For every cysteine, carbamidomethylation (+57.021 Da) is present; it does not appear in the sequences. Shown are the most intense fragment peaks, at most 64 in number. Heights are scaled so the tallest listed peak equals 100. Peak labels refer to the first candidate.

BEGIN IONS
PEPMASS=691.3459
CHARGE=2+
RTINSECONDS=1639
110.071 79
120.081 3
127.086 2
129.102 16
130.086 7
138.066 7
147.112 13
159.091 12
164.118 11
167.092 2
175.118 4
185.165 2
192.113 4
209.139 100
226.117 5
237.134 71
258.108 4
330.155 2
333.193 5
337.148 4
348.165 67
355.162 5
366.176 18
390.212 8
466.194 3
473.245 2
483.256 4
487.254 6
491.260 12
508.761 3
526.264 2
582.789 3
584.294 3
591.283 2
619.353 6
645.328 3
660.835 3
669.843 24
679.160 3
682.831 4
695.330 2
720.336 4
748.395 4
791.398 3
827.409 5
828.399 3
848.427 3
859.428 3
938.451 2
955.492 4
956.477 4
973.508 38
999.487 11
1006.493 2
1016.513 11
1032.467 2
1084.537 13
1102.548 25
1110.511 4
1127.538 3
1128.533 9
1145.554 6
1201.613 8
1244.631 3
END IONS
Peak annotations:
mz,ion
209.139,a2
110.071,imm(H)
237.134,b2
348.165,b3-18
366.176,b3
129.102,y1-18
147.112,y1
491.260,y4
159.091,imm(W)
1016.513,y8
999.487,y8-17
1128.533,y9-17
390.212,y3
130.086,y1-17
1145.554,y9
226.117,internal PQ
355.162,internal EPQ
333.193,y2
682.831,p-17^2
337.148,internal EPQ-18
720.336,b6
258.108,internal QE
1244.631,y10
508.761,y8^2
1127.538,y9-18
645.328,y5-17
791.398,y6
591.283,b5
473.245,y4-18
1032.467,b9-17
526.264,internal PQEK[Carbamyl]
Best hit: HVEPQEK[Carbamyl]TGWK, strong, 85%
Mods: carbamylation on K7
Elemental formula: C61H92N18O19
Precursor error: -1.0 ppm
Share of listed intensity explained: 70%
Bond coverage: 9 of 10
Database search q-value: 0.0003
Protein's organism: Dreissena polymorpha
Stretches of unproven order: P4-Q5

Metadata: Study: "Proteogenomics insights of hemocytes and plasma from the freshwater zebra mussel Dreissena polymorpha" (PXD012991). Sample: Dreissena polymorpha. The enzyme used for digestion was trypsin. Acquired on Q Exactive.